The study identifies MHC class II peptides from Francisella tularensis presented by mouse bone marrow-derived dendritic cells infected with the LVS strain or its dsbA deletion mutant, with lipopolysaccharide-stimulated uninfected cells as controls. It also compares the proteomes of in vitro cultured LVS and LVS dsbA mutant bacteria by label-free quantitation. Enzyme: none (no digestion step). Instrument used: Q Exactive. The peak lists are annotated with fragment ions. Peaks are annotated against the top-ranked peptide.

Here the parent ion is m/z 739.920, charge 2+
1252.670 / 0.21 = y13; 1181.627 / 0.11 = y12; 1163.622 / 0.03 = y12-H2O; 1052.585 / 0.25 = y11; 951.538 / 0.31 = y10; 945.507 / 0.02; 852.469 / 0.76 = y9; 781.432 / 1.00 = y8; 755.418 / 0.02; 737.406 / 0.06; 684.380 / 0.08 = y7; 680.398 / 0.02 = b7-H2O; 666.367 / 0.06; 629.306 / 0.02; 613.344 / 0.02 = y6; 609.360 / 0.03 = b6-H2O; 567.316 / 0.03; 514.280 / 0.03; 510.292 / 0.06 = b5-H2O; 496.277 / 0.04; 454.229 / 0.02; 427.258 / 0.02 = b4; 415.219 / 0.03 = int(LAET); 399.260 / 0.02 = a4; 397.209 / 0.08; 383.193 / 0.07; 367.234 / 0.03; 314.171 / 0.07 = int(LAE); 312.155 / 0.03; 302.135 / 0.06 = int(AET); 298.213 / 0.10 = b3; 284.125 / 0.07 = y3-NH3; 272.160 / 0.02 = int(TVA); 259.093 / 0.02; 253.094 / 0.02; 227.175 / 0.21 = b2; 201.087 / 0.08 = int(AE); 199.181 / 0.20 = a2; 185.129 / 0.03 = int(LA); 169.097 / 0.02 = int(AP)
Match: LLAETVAPAVRGANP, probability 0.99
Modified residues: none
Share of listed intensity explained: 88%
Protein match: Extended synaptotagmin-1 (Esyt1, Q3U7R1)
Taxon: Mus musculus
Neutral mass: 1477.825 Da
Stretches of unproven order: V10-P15